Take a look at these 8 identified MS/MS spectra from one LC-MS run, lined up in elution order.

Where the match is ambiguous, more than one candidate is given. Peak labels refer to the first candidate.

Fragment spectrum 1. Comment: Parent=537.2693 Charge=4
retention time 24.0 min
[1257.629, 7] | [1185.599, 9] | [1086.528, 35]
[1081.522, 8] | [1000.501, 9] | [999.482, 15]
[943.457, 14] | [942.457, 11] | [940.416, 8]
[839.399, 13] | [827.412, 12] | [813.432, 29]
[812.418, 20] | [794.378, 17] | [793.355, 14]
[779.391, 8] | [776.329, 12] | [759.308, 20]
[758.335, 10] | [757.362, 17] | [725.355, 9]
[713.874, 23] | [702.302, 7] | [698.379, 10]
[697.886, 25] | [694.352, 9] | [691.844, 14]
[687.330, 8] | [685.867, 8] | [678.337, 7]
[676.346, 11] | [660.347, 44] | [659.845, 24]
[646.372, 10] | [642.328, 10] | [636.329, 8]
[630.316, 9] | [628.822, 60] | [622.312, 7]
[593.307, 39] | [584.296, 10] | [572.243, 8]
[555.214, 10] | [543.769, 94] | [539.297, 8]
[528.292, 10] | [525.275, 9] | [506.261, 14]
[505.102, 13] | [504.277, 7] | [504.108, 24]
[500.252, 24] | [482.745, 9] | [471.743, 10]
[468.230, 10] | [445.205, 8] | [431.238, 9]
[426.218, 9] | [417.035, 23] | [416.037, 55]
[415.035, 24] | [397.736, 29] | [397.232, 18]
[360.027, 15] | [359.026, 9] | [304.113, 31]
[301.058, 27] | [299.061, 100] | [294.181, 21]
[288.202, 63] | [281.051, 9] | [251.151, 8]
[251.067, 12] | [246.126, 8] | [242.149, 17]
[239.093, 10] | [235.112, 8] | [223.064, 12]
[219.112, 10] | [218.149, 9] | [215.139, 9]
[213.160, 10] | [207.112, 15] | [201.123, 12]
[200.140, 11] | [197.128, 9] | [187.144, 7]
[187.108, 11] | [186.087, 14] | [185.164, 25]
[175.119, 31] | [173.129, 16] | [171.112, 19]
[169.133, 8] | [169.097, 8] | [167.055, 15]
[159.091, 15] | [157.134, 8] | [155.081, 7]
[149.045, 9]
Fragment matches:
y2 +FK 294.181
y3 +H 431.238
y4 +P 528.292
y6 +DN 757.362
y8 2+ +GK 471.743
y9 2+ +G 500.252
y10 +S 1086.528
y10 2+ 543.769
y11 +V 1185.599
y11 2+ 593.307
y12 2+ +A 628.822
y14 2+ +GI 713.874
y15 3+ +F 525.275
b2 +AN 186.087
b6 572.243
b8 +FG 776.329
y11-H2O 2+ 584.296
b6-NH3 555.214
b8-NH3 759.308
internal GIA 242.149
Candidate: ANSNQGFGIAVSGGKDNPHFK selected as M+1
Certainty: 99%
Monoisotopic mass: 2144.0399 Da; Share of listed intensity explained: 27%; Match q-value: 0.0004; Source protein: Tight junction protein ZO-1-like (pdam_00003908, A0A3M6U6A7); Position in protein: 250-270

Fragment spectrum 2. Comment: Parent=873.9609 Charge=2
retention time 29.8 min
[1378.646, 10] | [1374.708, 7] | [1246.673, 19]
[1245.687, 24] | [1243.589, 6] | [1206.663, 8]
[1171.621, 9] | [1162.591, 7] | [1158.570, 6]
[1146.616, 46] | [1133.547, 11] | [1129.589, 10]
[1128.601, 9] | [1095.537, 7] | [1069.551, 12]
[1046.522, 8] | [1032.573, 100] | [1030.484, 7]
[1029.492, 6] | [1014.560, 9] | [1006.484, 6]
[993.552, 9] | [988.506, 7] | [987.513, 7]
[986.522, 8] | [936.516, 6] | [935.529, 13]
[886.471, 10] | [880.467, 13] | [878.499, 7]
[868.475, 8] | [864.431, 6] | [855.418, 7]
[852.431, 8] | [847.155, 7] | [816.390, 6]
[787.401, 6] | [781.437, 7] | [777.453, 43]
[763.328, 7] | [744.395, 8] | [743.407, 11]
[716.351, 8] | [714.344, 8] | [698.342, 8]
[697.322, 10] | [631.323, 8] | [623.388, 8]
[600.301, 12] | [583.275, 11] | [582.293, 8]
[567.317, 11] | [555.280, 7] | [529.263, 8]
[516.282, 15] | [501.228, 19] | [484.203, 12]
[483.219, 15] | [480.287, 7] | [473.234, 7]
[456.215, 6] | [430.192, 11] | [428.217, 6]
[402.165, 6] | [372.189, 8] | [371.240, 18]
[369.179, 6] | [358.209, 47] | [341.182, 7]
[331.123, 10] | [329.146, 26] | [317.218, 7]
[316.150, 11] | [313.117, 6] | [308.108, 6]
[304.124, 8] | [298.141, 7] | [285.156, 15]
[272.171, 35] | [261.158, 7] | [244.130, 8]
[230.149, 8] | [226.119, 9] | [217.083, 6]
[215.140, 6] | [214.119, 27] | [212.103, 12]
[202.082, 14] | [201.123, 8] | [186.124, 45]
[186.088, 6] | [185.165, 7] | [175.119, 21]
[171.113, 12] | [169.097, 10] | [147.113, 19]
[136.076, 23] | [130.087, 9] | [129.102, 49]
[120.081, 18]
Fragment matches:
y1 +K 147.113
y3 +AV 317.218
y4 +Y 480.287
y5 +S 567.317
y7 +PL 777.453
y8 +T 878.499
y9 +G 935.529
y10 +P 1032.573
y11 +N 1146.616
y12 +V 1245.687
y13 +E 1374.708
b2 +VA 171.113
b3 +N 285.156
b4 +S 372.189
b5 +E 501.228
b6 +V 600.301
b7 +N 714.344
y1-H2O 129.102
y1-NH3 130.087
y10-H2O 1014.560
y11-H2O 1128.601
y11-NH3 1129.589
b5-H2O 483.219
b5-NH3 484.203
b6-H2O 582.293
b6-NH3 583.275
b7-NH3 697.322
b12-NH3 1162.591
a5 473.234
internal SEV-H2O 298.141
internal NSE-H2O 313.117
internal SEV 316.150
internal NSE 331.123
internal ANSE 402.165
internal NSEV 430.192
immonium Y 136.076
Candidate: VANSEVNPGTPLSYAVK selected as M+1
Certainty: 99%
Monoisotopic mass: 1744.8996 Da; Share of listed intensity explained: 46%; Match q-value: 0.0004; Source protein: Sushi, von Willebrand factor type A, EGF and pentraxin domain-containing protein 1 (PMEA_00005976, A0AAU9WDN6); Position in protein: 1380-1396

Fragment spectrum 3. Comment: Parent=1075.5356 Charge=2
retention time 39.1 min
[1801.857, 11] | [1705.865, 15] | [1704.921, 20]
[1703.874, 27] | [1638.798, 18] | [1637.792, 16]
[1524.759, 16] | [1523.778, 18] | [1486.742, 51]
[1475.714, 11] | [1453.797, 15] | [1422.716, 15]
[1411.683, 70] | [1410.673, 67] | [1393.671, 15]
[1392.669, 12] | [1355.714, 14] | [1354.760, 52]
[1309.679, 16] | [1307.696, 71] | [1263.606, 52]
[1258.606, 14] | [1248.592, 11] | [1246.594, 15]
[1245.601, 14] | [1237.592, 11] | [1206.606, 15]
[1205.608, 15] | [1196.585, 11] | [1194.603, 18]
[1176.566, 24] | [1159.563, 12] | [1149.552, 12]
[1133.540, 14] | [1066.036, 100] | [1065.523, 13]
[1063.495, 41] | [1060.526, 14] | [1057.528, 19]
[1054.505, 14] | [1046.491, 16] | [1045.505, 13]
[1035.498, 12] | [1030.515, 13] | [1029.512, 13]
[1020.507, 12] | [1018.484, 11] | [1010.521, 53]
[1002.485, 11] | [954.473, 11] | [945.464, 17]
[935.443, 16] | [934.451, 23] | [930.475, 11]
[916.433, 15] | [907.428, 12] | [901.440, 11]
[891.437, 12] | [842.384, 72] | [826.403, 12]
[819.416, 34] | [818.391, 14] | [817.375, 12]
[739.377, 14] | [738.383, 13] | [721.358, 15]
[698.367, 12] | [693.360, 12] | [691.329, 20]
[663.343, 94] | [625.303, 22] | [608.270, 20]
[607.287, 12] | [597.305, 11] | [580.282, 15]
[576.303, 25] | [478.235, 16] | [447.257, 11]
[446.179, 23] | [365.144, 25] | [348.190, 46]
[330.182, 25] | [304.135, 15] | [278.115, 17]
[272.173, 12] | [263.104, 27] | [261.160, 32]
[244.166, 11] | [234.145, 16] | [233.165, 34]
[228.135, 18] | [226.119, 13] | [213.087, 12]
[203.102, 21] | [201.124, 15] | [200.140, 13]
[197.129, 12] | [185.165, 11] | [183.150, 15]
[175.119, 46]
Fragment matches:
y1 +R 175.119
y6 576.303
y7 +S 663.343
y9 +ID 891.437
y12 +GFV 1194.603
y13 +I 1307.696
y14 +D 1422.716
y17 +PIA 1703.874
y19 2+ +C(cam)R 1010.521
b3 +EC(cam)R 446.179
b7 842.384
b10 +IGF 1159.563
b10 2+ 580.282
b11 +V 1258.606
b13 +ID 1486.742
y15-H2O 2+ 738.383
parent-H2O 2+ 1066.036
Candidate: EC(cam)RPIADIGFVIDSSGSIGR selected as M+1
Certainty: 99%
Monoisotopic mass: 2148.0634 Da; Share of listed intensity explained: 30%; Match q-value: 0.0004; Source protein: Uncharacterized protein (PMEA_00007565, A0AAU9WKZ6)

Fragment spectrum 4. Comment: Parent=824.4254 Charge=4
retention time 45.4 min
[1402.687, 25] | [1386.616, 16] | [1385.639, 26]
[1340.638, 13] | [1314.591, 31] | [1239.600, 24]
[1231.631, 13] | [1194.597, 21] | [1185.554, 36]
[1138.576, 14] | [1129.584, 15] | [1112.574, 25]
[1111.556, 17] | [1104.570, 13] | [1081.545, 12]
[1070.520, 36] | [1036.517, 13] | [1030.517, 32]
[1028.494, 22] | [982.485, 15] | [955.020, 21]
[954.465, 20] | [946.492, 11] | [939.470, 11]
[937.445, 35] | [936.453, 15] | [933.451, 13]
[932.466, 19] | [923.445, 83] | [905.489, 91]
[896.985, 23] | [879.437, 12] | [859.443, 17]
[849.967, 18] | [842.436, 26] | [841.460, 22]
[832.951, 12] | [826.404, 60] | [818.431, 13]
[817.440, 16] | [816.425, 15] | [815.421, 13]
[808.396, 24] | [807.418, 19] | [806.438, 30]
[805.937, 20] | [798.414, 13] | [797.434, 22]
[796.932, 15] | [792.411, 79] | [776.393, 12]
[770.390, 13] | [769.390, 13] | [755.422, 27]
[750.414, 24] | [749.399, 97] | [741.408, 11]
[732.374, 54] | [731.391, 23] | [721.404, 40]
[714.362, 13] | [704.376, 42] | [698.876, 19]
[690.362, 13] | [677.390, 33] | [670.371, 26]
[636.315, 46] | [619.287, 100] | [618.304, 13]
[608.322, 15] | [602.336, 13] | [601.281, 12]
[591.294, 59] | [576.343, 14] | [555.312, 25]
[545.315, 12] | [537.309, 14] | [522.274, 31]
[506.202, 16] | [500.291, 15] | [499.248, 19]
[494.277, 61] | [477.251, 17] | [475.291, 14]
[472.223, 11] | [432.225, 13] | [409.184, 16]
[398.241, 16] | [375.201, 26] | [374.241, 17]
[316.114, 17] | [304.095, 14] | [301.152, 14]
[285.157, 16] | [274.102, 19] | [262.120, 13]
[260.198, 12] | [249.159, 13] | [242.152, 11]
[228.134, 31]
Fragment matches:
y2 +LK 260.198
y3 +N 374.241
y4 +T 475.291
y5 +T 576.343
y6 +T 677.390
y7 +D 792.411
y8 +M 923.445
y9 +F 1070.520
y10 +D 1185.554
y11 +E 1314.591
y12 +A 1385.639
b7 842.436
b12 2+ 698.876
b13 2+ +I 755.422
b14 2+ +T 805.937
b15 2+ +A 841.460
b16 2+ +Q 905.489
b17 2+ +V 955.020
b20 2+ +AED 1112.574
b8-NH3 2+ 477.251
b12-NH3 2+ 690.362
b14-H2O 2+ 796.932
b14-NH3 2+ 797.434
b15-NH3 2+ 832.951
b16-NH3 2+ 896.985
b17-NH3 2+ 946.492
internal TAQ 301.152
internal AED 316.114
b14 2+ isotope 806.438
Candidate: KLEELNDKLQNAITAQVAEDFMDTTTNLK selected as M+1
Certainty: 99%
Monoisotopic mass: 3292.6497 Da; Share of listed intensity explained: 33%; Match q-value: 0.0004

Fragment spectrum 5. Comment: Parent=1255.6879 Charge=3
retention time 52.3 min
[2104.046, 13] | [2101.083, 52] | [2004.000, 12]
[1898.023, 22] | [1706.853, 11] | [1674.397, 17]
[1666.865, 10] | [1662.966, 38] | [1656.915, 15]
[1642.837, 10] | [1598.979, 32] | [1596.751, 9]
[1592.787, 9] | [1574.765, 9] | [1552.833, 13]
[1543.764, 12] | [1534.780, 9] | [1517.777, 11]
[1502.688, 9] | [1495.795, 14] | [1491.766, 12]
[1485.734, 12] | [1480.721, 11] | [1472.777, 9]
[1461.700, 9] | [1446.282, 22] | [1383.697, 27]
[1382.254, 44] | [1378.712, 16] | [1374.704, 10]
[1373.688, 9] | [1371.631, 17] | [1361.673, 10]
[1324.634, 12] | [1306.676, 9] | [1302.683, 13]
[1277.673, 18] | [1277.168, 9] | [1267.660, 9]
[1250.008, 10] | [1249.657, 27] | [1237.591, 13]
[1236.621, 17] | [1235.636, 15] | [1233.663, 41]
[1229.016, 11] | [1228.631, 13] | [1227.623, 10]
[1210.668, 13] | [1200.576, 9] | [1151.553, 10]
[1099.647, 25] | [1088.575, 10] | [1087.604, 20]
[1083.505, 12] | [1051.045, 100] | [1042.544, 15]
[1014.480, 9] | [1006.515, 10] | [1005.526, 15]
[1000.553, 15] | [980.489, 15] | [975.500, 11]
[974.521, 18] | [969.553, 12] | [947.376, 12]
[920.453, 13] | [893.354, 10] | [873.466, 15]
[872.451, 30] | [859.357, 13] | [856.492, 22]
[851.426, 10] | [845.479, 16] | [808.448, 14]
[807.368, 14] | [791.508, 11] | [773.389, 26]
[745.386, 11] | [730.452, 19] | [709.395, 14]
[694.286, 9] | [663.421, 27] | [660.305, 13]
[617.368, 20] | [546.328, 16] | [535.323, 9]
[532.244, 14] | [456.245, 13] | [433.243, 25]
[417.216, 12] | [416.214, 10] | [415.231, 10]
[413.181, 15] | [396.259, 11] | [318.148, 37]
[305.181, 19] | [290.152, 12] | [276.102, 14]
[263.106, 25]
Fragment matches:
y3 +SAK 305.181
y4 +Q 433.243
y5 +I 546.328
y6 +A 617.368
y7 +I 730.452
y8 +D 845.479
y9 +E 974.521
y10 +L 1087.604
y12 +QY 1378.712
y18 2004.000
y19 +P 2101.083
y19 2+ 1051.045
y24 2+ 1277.168
y26 2+ +PL 1382.254
y27 2+ +K 1446.282
b3 +M(ox)GL 318.148
b4 +V 417.216
b5 +D 532.244
b6 +Q 660.305
b7 +L 773.389
b8 +V 872.451
b9 +K 1000.553
b11 +PL 1210.668
b16 1662.966
y4-H2O 415.231
y4-NH3 416.214
y12-NH3 1361.673
y19-NH3 2+ 1042.544
b31-H2O 2+ 1656.915
a3 290.152
internal KPLG 396.259
internal LVDQ 456.245
internal PLGPGL 535.323
y24 2+ isotope 1277.673
Candidate: M(ox)GLVDQLVKPLGPGLKPPAENTLQYLEDIAIQSAK selected as M+2
Certainty: 99%
Monoisotopic mass: 3762.0277 Da; Share of listed intensity explained: 44%; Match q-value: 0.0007

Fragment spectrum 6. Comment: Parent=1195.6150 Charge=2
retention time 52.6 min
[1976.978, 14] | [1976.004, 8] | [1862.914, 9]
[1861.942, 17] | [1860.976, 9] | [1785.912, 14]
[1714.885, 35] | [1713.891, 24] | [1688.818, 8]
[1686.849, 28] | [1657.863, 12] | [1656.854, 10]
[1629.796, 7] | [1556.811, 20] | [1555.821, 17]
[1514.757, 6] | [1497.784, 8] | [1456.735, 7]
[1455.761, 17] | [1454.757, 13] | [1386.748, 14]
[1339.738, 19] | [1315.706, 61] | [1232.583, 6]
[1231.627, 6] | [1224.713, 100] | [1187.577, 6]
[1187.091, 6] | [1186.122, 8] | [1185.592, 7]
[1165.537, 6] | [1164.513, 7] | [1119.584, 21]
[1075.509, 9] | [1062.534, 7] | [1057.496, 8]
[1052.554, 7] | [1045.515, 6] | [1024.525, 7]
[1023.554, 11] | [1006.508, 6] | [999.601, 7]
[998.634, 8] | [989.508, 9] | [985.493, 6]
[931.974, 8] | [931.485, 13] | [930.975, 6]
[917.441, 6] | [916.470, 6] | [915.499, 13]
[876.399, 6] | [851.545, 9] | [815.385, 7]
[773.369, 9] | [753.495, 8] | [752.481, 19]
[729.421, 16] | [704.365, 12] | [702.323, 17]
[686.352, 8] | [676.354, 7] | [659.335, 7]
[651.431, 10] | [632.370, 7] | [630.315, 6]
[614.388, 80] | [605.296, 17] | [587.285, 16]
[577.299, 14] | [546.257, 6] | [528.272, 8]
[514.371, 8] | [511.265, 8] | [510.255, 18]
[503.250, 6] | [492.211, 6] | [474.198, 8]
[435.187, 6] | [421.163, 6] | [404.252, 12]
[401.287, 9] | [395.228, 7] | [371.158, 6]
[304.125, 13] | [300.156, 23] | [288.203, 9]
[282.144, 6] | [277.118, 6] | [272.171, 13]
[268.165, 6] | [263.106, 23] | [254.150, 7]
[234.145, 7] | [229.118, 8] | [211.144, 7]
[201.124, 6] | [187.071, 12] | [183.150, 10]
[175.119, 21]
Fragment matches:
y1 +R 175.119
y2 +L 288.203
y3 +L 401.287
y4 +L 514.371
y5 +H 651.431
y6 +T 752.481
y7 +V 851.545
y8 +F 998.634
y10 +PE 1224.713
y11 +D 1339.738
y12 +D 1454.757
y13 +T 1555.821
y14 +T 1656.854
y15 +G 1713.891
y16 +F 1860.976
y16 2+ 930.975
y17 +D 1976.004
b2 +EG 187.071
b3 +L 300.156
b5 +LD 528.272
b11 1164.513
b3-H2O 282.144
b4-H2O 395.228
b5-H2O 510.255
b8-H2O 815.385
parent-H2O 2+ 1185.592
y16 2+ isotope 931.485
y12 isotope 1455.761
y13 isotope 1556.811
y14 isotope 1657.863
y15 isotope 1714.885
Candidate: EGLLDFGTTDDPEFVTHLLLR selected as M+2
Certainty: 99%
Monoisotopic mass: 2387.2009 Da; Share of listed intensity explained: 39%; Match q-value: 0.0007; Source protein: Uncharacterized protein (PMEA_00004179, A0AAU9WA96); Position in protein: 459-479

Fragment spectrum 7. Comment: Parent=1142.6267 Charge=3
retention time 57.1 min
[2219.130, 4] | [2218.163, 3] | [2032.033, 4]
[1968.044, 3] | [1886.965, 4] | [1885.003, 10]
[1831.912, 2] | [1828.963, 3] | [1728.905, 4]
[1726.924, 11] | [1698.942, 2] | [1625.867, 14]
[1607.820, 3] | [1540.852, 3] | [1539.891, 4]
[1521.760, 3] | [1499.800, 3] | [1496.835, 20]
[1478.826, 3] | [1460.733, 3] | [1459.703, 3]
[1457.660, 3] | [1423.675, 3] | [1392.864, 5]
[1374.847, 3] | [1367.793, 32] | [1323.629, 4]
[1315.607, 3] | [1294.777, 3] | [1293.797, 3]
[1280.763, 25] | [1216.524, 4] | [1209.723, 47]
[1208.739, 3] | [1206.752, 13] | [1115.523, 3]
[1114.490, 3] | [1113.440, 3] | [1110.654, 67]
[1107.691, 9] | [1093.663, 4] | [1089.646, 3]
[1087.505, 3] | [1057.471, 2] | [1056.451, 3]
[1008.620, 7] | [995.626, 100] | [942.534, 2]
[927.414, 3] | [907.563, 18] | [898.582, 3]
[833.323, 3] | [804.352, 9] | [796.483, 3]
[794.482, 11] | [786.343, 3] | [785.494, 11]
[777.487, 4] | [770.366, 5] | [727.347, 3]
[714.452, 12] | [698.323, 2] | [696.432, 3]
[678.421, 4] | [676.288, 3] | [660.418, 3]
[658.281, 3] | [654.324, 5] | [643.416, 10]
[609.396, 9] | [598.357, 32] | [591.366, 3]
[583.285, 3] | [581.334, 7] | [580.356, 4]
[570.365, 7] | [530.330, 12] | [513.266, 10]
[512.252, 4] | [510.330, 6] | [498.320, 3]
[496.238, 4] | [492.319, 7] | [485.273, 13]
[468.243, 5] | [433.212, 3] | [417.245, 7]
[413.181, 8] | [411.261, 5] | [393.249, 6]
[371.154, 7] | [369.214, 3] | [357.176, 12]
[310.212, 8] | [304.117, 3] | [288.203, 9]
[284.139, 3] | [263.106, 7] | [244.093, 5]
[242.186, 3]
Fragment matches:
y2 +LR 288.203
y3 +E 417.245
y4 +L 530.330
y5 +I 643.416
y6 +A 714.452
y7 +A 785.494
y7 2+ 393.249
y8 +L 898.582
y9 +P 995.626
y9 2+ 498.320
y10 +D 1110.654
y11 +V 1209.723
y12 +A 1280.763
y13 +S 1367.793
y14 +E 1496.835
y15 +E 1625.867
y16 +T 1726.924
y18 +GT 1885.003
y19 +M(ox) 2032.033
y21 +SV 2218.163
b2 +LK 242.186
b4 +NE 485.273
b5 +I 598.357
b7 +PV 794.482
b8 +I 907.563
b9 +T 1008.620
b10 +V 1107.691
b11 +V 1206.752
b12 +S 1293.797
b13 +V 1392.864
b14 +M(ox) 1539.891
y6-H2O 696.432
y14-H2O 1478.826
y19-CH4SO 1968.044
b4-NH3 468.243
b5-H2O 580.356
b5-NH3 581.334
b13-H2O 1374.847
a5 570.365
internal NE 244.093
internal IPV 310.212
internal NEI 357.176
internal PVIT 411.261
internal VSVM(ox) 433.212
internal PVITV 510.330
internal PVITVV 609.396
Candidate: LKNEIPVITVVSVM(ox)GTTEESAVDPLAAILELR selected as M+2
Certainty: 99%
Monoisotopic mass: 3422.8582 Da; Share of listed intensity explained: 75%; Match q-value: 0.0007

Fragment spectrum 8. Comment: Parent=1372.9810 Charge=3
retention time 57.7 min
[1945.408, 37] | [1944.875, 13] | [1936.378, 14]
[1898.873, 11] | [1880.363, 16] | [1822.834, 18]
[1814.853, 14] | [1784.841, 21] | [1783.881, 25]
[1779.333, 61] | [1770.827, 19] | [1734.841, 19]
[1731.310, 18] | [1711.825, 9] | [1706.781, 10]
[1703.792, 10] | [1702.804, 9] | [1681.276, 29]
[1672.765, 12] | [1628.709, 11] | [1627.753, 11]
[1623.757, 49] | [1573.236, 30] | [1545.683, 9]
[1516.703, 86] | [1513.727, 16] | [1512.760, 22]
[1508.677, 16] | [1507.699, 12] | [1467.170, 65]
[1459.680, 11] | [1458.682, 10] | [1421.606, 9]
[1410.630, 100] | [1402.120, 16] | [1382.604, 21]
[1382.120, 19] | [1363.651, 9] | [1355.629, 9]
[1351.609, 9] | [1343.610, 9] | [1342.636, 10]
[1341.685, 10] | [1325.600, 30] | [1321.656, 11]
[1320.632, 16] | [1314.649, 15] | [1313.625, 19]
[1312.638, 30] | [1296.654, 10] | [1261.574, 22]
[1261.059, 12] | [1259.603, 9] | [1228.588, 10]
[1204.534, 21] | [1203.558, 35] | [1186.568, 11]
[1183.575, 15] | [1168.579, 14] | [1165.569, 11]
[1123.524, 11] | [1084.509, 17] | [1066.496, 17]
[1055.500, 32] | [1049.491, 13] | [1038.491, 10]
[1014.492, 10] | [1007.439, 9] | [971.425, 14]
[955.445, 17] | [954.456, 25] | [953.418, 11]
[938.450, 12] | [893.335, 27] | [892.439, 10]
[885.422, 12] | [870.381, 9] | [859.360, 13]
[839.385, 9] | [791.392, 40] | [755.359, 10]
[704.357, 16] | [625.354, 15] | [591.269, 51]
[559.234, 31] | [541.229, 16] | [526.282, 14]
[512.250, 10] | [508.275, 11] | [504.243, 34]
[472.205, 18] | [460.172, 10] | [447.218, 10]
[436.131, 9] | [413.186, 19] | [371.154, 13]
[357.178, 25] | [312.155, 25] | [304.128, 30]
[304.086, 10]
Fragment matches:
y4 447.218
y5 +G 504.243
y6 +S 591.269
y7 +I 704.357
y8 +S 791.392
y9 +Y 954.456
y10 +T 1055.500
y11 +L 1168.579
y13 +GS 1312.638
y15 +TV 1512.760
y16 +D 1627.753
y17 +R 1783.881
y17 2+ 892.439
y18 +D 1898.873
y19 2+ +E 1014.492
y21 2+ +FA 1123.524
y22 2+ +C(cam) 1203.558
y23 2+ +D 1261.059
y24 2+ +E 1325.600
y25 2+ +L 1382.120
y26 2+ +G 1410.630
y27 2+ +L 1467.170
y28 2+ +V 1516.703
y29 2+ +I 1573.236
y30 2+ +T 1623.757
y31 2+ +D 1681.276
y33 2+ +PV 1779.333
y34 2+ +S 1822.834
y35 2+ +D 1880.363
y36 2+ +E 1944.875
b3 +VQE 357.178
b4 +D 472.205
b5 +S 559.234
b7 +PV 755.359
b8 +D 870.381
b9 +T 971.425
b10 +I 1084.509
b11 +V 1183.575
b12 +L 1296.654
b31 2+ 1706.781
y10-NH3 1038.491
y26-NH3 2+ 1402.120
y27-NH3 2+ 1458.682
y28-H2O 2+ 1507.699
y31-NH3 2+ 1672.765
y33-NH3 2+ 1770.827
y36-NH3 2+ 1936.378
b5-H2O 541.229
b9-H2O 953.418
b10-H2O 1066.496
b11-H2O 1165.569
internal PVD 312.155
internal PVDTI 526.282
internal PVDTIV 625.354
Candidate: VQEDSPVDTIVLGLEDC(cam)FAEDRDTVGSLTYSISGGNEK selected as M+1
Certainty: 99%
Monoisotopic mass: 4114.9165 Da; Share of listed intensity explained: 66%; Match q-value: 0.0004; Source protein: Uncharacterized protein (PMEA_00028557, A0AAU9VZM7); Position in protein: 138-175

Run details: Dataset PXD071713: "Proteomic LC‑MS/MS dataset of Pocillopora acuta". Source species: Pocillopora acuta. Proteins were proteolysed with trypsin. Acquisition: HCD on Q Exactive HF.